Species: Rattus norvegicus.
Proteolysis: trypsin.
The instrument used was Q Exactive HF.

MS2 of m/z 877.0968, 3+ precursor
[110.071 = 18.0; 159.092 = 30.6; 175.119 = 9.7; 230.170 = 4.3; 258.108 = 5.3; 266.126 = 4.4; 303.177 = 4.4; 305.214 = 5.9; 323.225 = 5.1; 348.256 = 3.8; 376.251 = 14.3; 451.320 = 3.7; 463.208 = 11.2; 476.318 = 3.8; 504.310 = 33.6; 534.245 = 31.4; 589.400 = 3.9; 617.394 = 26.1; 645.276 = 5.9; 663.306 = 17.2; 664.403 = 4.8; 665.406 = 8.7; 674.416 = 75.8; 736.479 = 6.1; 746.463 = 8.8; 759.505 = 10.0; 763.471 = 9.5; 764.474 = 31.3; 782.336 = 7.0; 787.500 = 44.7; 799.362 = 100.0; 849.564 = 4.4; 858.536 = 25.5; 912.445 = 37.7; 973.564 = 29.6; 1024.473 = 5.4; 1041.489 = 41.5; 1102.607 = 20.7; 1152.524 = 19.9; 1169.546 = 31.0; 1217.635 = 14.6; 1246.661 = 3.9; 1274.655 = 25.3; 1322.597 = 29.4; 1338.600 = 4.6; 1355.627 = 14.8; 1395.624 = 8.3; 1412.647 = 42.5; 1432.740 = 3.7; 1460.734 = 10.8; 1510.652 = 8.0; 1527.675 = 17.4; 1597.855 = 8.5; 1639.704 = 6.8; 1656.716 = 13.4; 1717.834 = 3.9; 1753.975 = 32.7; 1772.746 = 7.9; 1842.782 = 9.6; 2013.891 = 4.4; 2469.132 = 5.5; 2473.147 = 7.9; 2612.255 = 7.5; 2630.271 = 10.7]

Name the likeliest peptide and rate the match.
[TMTpro]-AQLGIADEN[Deamidated]GWQEIHQAC[Carbamidomethyl]QR [confident]

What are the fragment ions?
110.07 = H immonium | 159.09 = W immonium | 175.12 = y1 | 258.11 = int(QE) | 266.13 = int(HQ) | 303.18 = y2 | 305.21 = tag ion | 348.26 = a1 | 376.25 = b1 | 463.21 = y3 | 476.32 = a2 | 504.31 = b2 | 534.25 = y4 | 589.40 = a3 | 617.39 = b3 | 645.28 = y5-NH3 | 674.42 = b4 | 759.51 = a5 | 782.34 = y6-NH3 | 787.50 = b5 | 799.36 = y6 | 858.54 = b6 | 912.45 = y7 | 973.56 = b7 | 1041.49 = y8 | 1102.61 = b8 | 1152.52 = y9-NH3 | 1169.55 = y9 | 1217.64 = b9 | 1246.66 = a10 | 1274.66 = b10 | 1338.60 = y10-NH3 | 1355.63 = y10 | 1395.62 = y11-NH3 | 1412.65 = y11 | 1432.74 = a11 | 1460.73 = b11 | 1510.65 = y12-NH3 | 1527.68 = y12 | 1639.70 = y13-NH3 | 1656.72 = y13 | 1717.83 = b13 | 1842.78 = y15

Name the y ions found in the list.
y1, y2, y3, y4, y6, y7, y8, y9, y10, y11, y12, y13 and y15.

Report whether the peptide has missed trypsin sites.
None were missed.